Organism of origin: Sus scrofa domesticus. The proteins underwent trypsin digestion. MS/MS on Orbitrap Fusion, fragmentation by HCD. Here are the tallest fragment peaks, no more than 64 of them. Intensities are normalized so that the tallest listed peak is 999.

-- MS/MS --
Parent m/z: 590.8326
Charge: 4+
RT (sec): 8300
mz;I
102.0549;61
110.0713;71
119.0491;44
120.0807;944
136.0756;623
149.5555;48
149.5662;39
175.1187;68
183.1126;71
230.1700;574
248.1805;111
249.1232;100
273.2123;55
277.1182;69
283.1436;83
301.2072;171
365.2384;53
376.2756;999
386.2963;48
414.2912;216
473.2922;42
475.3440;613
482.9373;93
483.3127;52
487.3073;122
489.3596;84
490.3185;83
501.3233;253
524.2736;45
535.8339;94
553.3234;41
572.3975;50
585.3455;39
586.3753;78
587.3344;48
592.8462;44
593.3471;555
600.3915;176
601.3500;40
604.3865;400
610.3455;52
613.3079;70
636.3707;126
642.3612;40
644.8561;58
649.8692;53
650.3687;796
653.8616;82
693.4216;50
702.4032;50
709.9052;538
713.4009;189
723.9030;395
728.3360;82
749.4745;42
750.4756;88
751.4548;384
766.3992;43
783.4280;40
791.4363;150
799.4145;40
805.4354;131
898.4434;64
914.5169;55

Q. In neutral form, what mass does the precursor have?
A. 2359.301 Da [(m/z − 1.00728) × 4].

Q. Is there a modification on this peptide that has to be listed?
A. Yes. Modification(s): a TMT 6/10/11-plex tag on the N-terminus, a TMT 6/10/11-plex tag on K6 and a TMT 6/10/11-plex tag on K14.

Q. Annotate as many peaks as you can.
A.
102.0549,imm E
120.0807,imm F
136.0756,imm Y
230.1700,tag ion
249.1232,int(FE-CO)
273.2123,a1
277.1182,int(FE)
301.2072,b1
376.2756,y1
386.2963,a2
414.2912,b2
473.2922,int(DK[TMT6plex])
475.3440,y2
483.3127,b3-H2O
501.3233,b3
535.8339,b6²⁺
586.3753,y3-H2O
587.3344,int(K[TMT6plex]DN)
593.3471,b7²⁺
604.3865,y3
650.3687,b8²⁺
713.4009,b5
723.9030,b9²⁺
751.4548,y4
799.4145,int(PDK[TMT6plex]DN)
805.4354,b10²⁺
914.5169,y5

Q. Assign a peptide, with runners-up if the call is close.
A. [TMT6plex]-AISPDK[TMT6plex]DNFYFEVK[TMT6plex]
Reliability: secure